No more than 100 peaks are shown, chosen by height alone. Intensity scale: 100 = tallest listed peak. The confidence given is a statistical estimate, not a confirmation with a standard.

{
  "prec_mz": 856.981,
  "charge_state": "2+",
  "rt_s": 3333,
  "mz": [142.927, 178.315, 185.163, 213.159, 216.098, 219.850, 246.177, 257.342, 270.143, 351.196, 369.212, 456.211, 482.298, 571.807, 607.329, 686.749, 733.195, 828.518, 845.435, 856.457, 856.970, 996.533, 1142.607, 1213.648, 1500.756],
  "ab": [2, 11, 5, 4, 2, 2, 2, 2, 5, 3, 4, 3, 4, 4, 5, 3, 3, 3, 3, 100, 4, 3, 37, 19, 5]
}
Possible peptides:
- LVSSIAPTVYGHEIVK, 90%
Modified residues: none
Chemical formula: C79H129N19O23
Measured neutral mass: 1711.947 Da
Order not shown by the fragments: L1-V2, S3-I5, P7-V9, Y10-I14, V15-K16
Marked peaks:
246.177 y2
845.435 y7
1142.607 y10
571.807 y10 2+
1213.648 y11
607.329 y11 2+
213.159 b2
369.212 b4-H2O
482.298 b5-H2O
185.163 a2
856.970 prec 2+
270.143 APT internal

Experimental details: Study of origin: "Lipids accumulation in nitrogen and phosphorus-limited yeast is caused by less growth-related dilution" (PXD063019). Species in the dataset: Yarrowia lipolytica and Rhodotorula toruloides. The sample: strain: IFO0880; material: cells; method: label-free data-dependent acquisition, Orbitrap Fusion Lumos. The proteins had been digested by trypsin. The spectra were recorded with HCD fragmentation.